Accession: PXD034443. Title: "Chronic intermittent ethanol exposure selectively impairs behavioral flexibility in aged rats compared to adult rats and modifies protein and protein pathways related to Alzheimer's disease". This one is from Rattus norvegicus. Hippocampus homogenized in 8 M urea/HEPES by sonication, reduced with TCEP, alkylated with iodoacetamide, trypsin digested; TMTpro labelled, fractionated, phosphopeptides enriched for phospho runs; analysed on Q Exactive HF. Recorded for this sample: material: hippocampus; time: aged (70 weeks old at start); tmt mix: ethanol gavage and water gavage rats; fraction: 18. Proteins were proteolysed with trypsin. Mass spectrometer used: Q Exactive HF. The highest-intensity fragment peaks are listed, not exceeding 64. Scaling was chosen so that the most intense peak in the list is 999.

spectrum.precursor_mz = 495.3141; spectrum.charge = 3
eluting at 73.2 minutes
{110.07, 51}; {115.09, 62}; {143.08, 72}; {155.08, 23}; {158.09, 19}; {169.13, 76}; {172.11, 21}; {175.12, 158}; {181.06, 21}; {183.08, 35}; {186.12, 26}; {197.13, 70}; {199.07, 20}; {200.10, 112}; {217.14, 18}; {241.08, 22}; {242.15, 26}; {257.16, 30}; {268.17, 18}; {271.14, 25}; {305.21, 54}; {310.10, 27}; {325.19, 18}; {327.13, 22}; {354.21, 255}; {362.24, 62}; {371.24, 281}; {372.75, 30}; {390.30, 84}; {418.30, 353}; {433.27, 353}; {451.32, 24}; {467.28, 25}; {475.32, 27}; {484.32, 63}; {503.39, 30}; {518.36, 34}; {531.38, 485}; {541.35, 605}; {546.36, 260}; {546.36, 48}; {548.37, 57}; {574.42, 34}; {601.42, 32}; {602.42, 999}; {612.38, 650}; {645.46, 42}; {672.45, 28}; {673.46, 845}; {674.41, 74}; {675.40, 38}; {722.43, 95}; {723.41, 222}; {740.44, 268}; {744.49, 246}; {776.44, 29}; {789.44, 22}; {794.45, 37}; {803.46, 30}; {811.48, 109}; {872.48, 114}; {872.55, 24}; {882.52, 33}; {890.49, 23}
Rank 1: [+304.2071]-LIAAAQAGLPVR
Est. probability: 99%
Formula: C61[13C]7H119N17[15N]2O17
Precursor mass error: -0.1 ppm
Intensity explained: 79%
Species: Rattus norvegicus
Measured neutral mass: 1482.920 Da
Order not shown by the fragments: P10-V11
Fragment matches: 175.12 is y1, 371.24 is y3, 186.12 is y3(2+), 484.32 is y4, 541.35 is y5, 612.38 is y6, 740.44 is y7, 811.48 is y8, 882.52 is y9, 418.30 is b1, 531.38 is b2, 602.42 is b3, 673.46 is b4, 744.49 is b5, 872.55 is b6, 158.09 is y1-NH3, 257.16 is y2-NH3, 354.21 is y3-NH3, 723.41 is y7-NH3, 794.45 is y8-NH3, 390.30 is a1, 503.39 is a2, 574.42 is a3, 645.46 is a4, 115.09 is int AA-CO, 143.08 is int AA, 169.13 is int PV-CO, 172.11 is int AQ-CO, 197.13 is int PV, 200.10 is int AQ, 242.15 is int AGL, 268.17 is int GLP, 271.14 is int AAQ, 305.21 is whole tag